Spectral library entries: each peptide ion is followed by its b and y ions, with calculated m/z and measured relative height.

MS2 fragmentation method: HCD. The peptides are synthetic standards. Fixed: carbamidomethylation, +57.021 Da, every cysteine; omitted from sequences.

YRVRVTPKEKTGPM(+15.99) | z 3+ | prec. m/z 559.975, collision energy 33
- 166.053, 0.28 <y1>
- 263.106, 0.66 <y2>
- 288.174, 0.14 <b4++>
- 320.127, 0.34 <y3>
- 388.232, 0.18 <b6++>
- 421.175, 0.09 <y4>
- 500.806, 0.09 <b8++>
- 565.327, 0.21 <b9++>
- 629.375, 0.49 <b10++>
- 678.313, 0.07 <y6>
- 679.899, 0.32 <b11++>
- 708.410, 1.00 <b12++>
- 756.936, 0.09 <b13++>
- 903.460, 0.11 <y8>

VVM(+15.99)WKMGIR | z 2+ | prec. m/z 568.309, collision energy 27
- 175.119, 0.12 <y1>
- 199.144, 0.21 <b2>
- 345.224, 0.11 <y3>
- 346.180, 0.31 <b3>
- 395.723, 0.04 <y6++>
- 469.241, 1.00 <y7++>
- 476.265, 0.26 <y4>
- 518.775, 0.52 <y8++>
- 532.259, 0.04 <b4>
- 604.360, 0.29 <y5>
- 790.439, 0.46 <y6>
- 937.475, 0.41 <y7>

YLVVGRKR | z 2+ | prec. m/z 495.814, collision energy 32
- 175.119, 1.00 <y1>
- 277.155, 0.69 <b2>
- 303.214, 0.08 <y2>
- 308.206, 0.12 <y5++>
- 357.740, 0.30 <y6++>
- 376.223, 0.17 <b3>
- 414.282, 0.26 <y7++>
- 516.336, 0.18 <y4>
- 615.405, 0.33 <y5>
- 714.473, 0.40 <y6>
- 816.509, 0.46 <b7>

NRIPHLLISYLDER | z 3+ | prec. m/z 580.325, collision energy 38
- 175.119, 0.16 <y1>
- 241.148, 0.02 <b4++>
- 271.151, 0.08 <b2>
- 304.162, 0.54 <y2>
- 309.677, 1.00 <b5++>
- 366.219, 0.39 <b6++>
- 384.235, 0.23 <b3>
- 419.188, 0.04 <y3>
- 422.761, 0.12 <b7++>
- 479.303, 0.01 <b8++>
- 481.288, 0.12 <b4>
- 532.273, 0.05 <y4>
- 618.347, 0.45 <b5>
- 695.336, 0.06 <y5>
- 731.431, 0.05 <b6>
- 782.368, 0.26 <y6>
- 844.515, 0.02 <b7>
- 895.452, 0.21 <y7>
- 1008.536, 0.14 <y8>
- 1121.620, 0.03 <y9>

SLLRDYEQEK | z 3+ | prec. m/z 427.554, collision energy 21
- 201.123, 0.09 <b2>
- 484.228, 0.05 <y7++>
- 533.257, 0.02 <y4>
- 540.770, 1.00 <y8++>
- 597.312, 0.08 <y9++>

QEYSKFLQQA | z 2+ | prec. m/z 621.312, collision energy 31
- 218.114, 1.00 <y2>
- 258.108, 0.83 <b2>
- 346.172, 0.25 <y3>
- 392.187, 0.06 <b6++>
- 421.172, 0.25 <b3>
- 448.729, 0.09 <b7++>
- 459.256, 0.09 <y4>
- 508.204, 0.06 <b4>
- 512.759, 0.14 <b8++>
- 576.788, 0.17 <b9++>
- 606.325, 0.11 <y5>
- 636.299, 0.09 <b5>
- 734.420, 0.37 <y6>
- 783.367, 0.12 <b6>
- 821.452, 0.65 <y7>
- 896.451, 0.46 <b7>
- 984.515, 0.98 <y8>
- 1024.510, 0.20 <b8>
- 1113.557, 0.18 <y9>

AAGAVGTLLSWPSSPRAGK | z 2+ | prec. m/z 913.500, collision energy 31
- 143.081, 0.03 <b2>
- 200.103, 0.16 <b3>
- 271.140, 0.31 <b4>
- 275.171, 0.02 <y3>
- 370.208, 0.11 <b5>
- 427.230, 0.04 <b6>
- 528.325, 0.12 <y5>
- 593.322, 0.02 <y11++>
- 615.357, 0.05 <y6>
- 641.362, 0.07 <b8>
- 702.389, 0.05 <y7>
- 728.899, 0.06 <y14++>
- 754.446, 0.05 <b9>
- 778.433, 0.05 <y15++>
- 799.442, 1.00 <y8>
- 841.478, 0.03 <b10>
- 842.462, 0.04 <y17++>
- 985.521, 0.31 <y9>
- 1027.557, 0.01 <b11>
- 1072.553, 0.61 <y10>
- 1185.637, 0.42 <y11>
- 1298.722, 0.17 <y12>
- 1399.769, 0.08 <y13>
- 1456.791, 0.36 <y14>
- 1555.859, 0.07 <y15>

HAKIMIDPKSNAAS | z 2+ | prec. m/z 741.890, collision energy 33
- 106.050, 0.03 <y1>
- 177.087, 0.07 <y2>
- 209.103, 0.94 <b2>
- 337.198, 0.23 <b3>
- 450.282, 0.21 <b4>
- 517.794, 0.04 <b9++>
- 561.310, 0.03 <b10++>
- 577.294, 0.05 <y6>
- 581.323, 0.16 <b5>
- 618.332, 0.04 <b11++>
- 653.850, 0.11 <b12++>
- 674.347, 1.00 <y7>
- 689.369, 0.10 <b13++>
- 694.407, 0.22 <b6>
- 789.374, 0.10 <y8>
- 809.434, 0.65 <b7>
- 902.458, 0.05 <y9>
- 1033.498, 0.21 <y10>
- 1146.582, 0.09 <y11>
- 1274.677, 0.12 <y12>

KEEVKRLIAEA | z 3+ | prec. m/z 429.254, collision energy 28
- 219.098, 0.02 <y2>
- 258.145, 0.01 <b2>
- 290.135, 0.01 <y3>
- 387.187, 0.03 <b3>
- 442.272, 0.02 <b7++>
- 450.287, 0.04 <y8++>
- 486.256, 0.01 <b4>
- 498.814, 0.18 <b8++>
- 534.332, 0.54 <b9++>
- 579.330, 0.10 <y10++>
- 598.854, 1.00 <b10++>